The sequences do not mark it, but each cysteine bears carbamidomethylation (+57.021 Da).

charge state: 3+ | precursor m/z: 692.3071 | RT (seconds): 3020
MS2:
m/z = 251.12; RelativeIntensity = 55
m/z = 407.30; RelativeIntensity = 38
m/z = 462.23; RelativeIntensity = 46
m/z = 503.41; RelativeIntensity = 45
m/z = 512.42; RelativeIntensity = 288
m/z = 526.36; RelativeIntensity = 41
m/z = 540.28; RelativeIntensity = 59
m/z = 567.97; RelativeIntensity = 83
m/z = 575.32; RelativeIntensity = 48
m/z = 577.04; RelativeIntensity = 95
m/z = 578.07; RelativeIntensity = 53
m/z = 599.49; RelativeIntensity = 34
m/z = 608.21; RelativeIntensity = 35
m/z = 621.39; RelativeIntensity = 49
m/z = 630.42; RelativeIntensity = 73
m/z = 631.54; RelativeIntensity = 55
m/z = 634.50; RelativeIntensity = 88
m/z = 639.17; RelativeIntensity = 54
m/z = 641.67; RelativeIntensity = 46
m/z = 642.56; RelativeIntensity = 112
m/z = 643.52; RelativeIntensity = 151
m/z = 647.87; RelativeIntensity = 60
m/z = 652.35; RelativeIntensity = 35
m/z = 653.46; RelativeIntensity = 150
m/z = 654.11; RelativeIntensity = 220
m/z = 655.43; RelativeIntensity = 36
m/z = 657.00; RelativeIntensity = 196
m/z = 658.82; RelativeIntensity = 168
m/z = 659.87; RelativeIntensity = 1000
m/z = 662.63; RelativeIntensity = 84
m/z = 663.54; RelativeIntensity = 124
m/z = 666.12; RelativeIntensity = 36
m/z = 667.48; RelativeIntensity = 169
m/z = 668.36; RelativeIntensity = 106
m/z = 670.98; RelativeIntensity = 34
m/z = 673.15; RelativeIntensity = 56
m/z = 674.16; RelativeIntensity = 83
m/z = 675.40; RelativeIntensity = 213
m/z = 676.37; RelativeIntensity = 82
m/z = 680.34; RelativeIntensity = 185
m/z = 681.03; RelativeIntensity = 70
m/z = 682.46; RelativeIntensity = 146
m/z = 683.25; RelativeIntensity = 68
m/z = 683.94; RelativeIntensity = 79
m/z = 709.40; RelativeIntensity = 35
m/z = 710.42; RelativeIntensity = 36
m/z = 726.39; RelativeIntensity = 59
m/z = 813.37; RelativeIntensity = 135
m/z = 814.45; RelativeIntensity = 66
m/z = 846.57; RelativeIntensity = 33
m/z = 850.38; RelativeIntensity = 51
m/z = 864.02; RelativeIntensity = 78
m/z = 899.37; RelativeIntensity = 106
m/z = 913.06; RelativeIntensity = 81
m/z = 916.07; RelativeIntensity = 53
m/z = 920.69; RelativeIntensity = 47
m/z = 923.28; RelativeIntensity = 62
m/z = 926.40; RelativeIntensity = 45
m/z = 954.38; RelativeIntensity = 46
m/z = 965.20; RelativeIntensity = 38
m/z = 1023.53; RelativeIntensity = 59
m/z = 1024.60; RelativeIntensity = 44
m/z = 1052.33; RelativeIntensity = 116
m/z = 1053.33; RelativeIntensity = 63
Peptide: HLSSTS[Phospho]DDEPLSSVNHAAK, probability 35%; HLS[Phospho]STSDDEPLSSVNHAAK, probability 30%; HLSS[Phospho]TSDDEPLSSVNHAAK, probability 25%; HLSST[Phospho]SDDEPLSSVNHAAK, probability 10%
The doubt is over which residue is modified.
Protein: Cap-specific mRNA (nucleoside-2'-O-)-methyltransferase 1 (Cmtr1, Q9DBC3)
Protein's organism: Mus musculus
Precursor neutral mass: 2073.899 Da
Peak annotations for the first candidate:
- 540.28: y5
- 813.37: y8
- 926.40: y9
- 1023.53: y10
- 512.42: y10^2
- 577.04: y11^2
- 634.50: y12^2
- 913.06: y17^2
- 251.12: b2
- 923.28: b8
- 1052.33: b9
- 575.32: b10^2
- 675.40: b12^2
- 621.39: y6-H2O
- 709.40: y7-NH3
- 567.97: y11-H2O^2
- 864.02: y17-H3PO4^2
- 954.38: b9-H3PO4
- 916.07: b18-H3PO4^2
- 659.87: prec-H3PO4^3
- 814.45: y8 isotope
- 1024.60: y10 isotope
- 1053.33: b9 isotope

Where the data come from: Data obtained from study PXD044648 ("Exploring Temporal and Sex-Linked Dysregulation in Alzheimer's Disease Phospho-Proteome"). Organism: Mus musculus. Global hippocampal phosphoproteome profiling of the 5XFAD familial Alzheimer's disease mouse model versus wild-type mice across three ages (three, six and nine months) with equal numbers of males and females. These runs belong to the nine-month time point. Sample conditions: material: hippocampus; time: 9 months of age; extract: TiO2-enriched phosphopeptides. enzyme=trypsin. Run on LTQ Orbitrap Elite, fragmented with CID. Low-resolution MS/MS; allow 0.5 m/z on fragment masses.